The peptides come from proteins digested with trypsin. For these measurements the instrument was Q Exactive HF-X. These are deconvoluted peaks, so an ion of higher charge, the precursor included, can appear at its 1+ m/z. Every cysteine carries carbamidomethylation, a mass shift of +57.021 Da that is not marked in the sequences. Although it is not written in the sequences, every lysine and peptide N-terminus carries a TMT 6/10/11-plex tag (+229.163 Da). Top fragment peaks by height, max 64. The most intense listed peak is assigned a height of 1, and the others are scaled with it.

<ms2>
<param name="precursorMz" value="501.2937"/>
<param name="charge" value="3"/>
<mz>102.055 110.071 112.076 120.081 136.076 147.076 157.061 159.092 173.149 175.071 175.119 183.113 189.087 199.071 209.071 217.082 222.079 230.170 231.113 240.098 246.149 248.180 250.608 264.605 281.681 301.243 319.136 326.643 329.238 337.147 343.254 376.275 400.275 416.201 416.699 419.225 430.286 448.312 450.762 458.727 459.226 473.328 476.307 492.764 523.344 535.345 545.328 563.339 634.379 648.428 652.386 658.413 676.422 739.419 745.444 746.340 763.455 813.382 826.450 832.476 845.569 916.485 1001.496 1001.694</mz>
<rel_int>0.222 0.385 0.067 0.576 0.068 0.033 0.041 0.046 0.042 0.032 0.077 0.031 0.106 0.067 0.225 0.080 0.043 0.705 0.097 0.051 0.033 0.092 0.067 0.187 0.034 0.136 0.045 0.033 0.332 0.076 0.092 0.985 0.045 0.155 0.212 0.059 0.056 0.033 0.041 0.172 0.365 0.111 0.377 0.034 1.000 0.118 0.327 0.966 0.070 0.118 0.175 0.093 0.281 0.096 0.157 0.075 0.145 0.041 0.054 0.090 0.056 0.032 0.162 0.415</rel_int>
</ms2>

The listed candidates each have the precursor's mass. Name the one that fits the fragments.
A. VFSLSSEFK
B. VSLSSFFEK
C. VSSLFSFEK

A, peptide VFSLSSEFK. Per candidate, the matched b and y ions number 10 for A, 3 for B and 5 for C.

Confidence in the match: almost certain
Fragment assignments: 102.055: immonium E, 120.081: immonium F, 147.076: internal-SS-CO, 157.061: internal-SS-H2O, 175.071: internal-SS, 189.087: internal-SE-CO, 199.071: internal-SE-H2O, 217.082: internal-SE, 230.170: tag ion, 301.243: a1+, 329.238: b1+, 376.275: y1+, 448.312: a2+, 476.307: b2+, 523.344: y2+, 535.345: a3+, 545.328: b3-H2O+, 563.339: b3+, 634.379: y3-H2O+, 648.428: a4+, 652.386: y3+, 658.413: b4-H2O+, 676.422: b4+, 739.419: y4+, 745.444: b5-H2O+, 763.455: b5+, 826.450: y5+, 832.476: b6-H2O+